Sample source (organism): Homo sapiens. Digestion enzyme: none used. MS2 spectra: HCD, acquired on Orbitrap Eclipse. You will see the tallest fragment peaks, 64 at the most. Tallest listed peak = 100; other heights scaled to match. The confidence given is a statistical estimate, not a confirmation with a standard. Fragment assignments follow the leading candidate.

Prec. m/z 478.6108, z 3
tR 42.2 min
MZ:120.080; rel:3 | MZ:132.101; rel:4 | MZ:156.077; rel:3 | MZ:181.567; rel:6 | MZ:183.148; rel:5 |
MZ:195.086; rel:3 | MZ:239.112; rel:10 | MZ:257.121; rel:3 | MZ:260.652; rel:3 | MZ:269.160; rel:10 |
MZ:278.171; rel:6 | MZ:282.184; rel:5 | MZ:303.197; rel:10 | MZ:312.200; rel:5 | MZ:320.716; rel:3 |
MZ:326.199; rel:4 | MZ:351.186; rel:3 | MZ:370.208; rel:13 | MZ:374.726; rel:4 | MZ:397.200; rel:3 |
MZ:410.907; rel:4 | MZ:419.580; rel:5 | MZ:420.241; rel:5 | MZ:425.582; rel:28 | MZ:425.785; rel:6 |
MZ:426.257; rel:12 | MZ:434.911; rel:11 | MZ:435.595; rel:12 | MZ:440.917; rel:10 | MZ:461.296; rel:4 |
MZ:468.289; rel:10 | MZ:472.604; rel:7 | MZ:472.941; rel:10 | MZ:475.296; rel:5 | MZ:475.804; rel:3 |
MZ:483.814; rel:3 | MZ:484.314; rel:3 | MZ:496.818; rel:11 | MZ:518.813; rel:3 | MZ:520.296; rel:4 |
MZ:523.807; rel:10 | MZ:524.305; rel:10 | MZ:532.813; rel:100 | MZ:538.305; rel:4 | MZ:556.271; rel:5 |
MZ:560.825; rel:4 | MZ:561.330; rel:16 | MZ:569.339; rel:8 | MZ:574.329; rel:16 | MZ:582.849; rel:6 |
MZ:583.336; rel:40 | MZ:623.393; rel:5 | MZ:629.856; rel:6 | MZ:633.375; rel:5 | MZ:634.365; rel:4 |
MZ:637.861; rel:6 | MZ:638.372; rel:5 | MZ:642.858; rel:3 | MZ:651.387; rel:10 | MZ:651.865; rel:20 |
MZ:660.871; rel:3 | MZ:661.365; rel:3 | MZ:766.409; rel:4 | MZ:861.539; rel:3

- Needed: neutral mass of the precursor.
  1432.811 Da; that is (m/z − 1.00728) times 3.

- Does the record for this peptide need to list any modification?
  No, there is none to report.

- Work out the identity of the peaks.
  132.101 y_1 | 269.160 y_2 | 370.208 y_3 | 556.271 y_5 | 766.409 y_7 | 435.595 y_11^3 | 278.171 b_4^2 | 475.296 b_8^2 | 532.813 b_9^2 | 583.336 b_10^2 | 651.865 b_11^2 | 538.305 b_4-NH3 | 651.387 b_5-NH3 | 326.199 b_5-NH3^2 | 374.726 b_6-NH3^2 | 523.807 b_9-H2O^2 | 524.305 b_9-NH3^2 | 574.329 b_10-H2O^2 | 642.858 b_11-H2O^2 | 472.604 precursor-H2O^3 | 239.112 int. TH | 472.941 precursor-H2O^3 13C

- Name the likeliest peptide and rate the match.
  ELRRIPIADTHL
Assignment confidence: almost certain
Alternative assignments: n/a